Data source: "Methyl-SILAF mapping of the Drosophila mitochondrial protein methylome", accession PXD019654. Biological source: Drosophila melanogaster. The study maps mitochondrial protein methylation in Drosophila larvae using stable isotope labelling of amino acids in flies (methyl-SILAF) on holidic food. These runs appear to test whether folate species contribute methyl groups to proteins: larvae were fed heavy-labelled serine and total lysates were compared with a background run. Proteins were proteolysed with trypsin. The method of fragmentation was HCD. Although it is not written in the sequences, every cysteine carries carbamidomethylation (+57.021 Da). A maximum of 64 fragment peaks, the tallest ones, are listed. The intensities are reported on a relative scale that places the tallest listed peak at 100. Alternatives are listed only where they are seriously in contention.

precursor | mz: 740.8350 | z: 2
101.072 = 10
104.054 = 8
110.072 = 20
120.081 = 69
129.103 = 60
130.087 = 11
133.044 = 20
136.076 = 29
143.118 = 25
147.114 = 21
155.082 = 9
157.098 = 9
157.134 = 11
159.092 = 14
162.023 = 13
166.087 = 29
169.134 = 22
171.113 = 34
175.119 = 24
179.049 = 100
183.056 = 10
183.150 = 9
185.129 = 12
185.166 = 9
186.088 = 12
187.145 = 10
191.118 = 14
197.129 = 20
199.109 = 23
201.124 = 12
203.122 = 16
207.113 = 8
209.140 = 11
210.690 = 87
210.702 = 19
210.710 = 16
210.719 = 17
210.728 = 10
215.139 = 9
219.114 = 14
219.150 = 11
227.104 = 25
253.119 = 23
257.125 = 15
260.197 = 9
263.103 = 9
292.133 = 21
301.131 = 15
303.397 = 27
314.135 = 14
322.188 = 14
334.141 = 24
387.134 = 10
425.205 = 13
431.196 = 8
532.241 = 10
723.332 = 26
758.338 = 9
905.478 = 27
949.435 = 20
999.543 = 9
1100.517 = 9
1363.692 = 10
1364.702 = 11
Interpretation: AFDPTPEPASAGSSF
Confidence: near certain, 99%
Alternatives: none found
Modified residues: none | Calculated mass: 1479.6518 Da | Intensity explained: 20% | Observed mass: 1479.655 Da | Specificity: one end was not made by the enzyme | Residues the ladder does not order: A1-F2, P6-E7, P8-S13
Ions assigned:
- 120.081: immonium F
- 166.087: y1
- 191.118: a2
- 219.114: b2
- 253.119: y2
- 334.141: b3
- 431.196: b4
- 532.241: b5
- 723.332: y8
- 758.338: b7
- 949.435: y10